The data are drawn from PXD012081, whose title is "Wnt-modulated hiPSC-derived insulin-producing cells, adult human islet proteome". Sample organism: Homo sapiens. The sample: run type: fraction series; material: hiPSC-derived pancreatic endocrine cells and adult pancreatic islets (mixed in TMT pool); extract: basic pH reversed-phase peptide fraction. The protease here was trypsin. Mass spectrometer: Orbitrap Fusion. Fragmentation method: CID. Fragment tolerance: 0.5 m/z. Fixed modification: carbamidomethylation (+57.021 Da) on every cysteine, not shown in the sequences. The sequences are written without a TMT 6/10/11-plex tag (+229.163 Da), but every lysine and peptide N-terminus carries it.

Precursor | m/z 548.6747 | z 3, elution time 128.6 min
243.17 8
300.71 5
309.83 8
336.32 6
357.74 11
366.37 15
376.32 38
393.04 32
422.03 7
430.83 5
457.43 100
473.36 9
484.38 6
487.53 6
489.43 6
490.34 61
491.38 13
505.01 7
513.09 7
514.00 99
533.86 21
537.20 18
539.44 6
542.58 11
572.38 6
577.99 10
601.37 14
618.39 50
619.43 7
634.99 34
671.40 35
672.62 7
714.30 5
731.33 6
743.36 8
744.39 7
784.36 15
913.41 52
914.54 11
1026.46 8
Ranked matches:
* TGLAVLELQNK (confidence 99%)
PTMs: only the fixed ones | Precursor mass error: -0.0 ppm | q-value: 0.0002 | From protein: Protein strawberry notch homolog 1 (SBNO1, A3KN83) | Precursor neutral mass: 1643.002 Da
Peak assignments:
m/z 376.32: y1
m/z 490.34: y2
m/z 618.39: y3
m/z 309.83: y3²⁺
m/z 731.33: y4
m/z 366.37: y4²⁺
m/z 430.83: y5²⁺
m/z 487.53: y6²⁺
m/z 537.20: y7²⁺
m/z 671.40: b5
m/z 336.32: b5²⁺
m/z 784.36: b6
m/z 393.04: b6²⁺
m/z 913.41: b7
m/z 457.43: b7²⁺
m/z 1026.46: b8
m/z 514.00: b8²⁺
m/z 577.99: b9²⁺
m/z 634.99: b10²⁺
m/z 601.37: y3-NH3
m/z 505.01: b8-H2O²⁺
m/z 473.36: a3 or y2-NH3
m/z 542.58: precursor-H2O³⁺
m/z 491.38: y2 isotope
m/z 619.43: y3 isotope
m/z 914.54: b7 isotope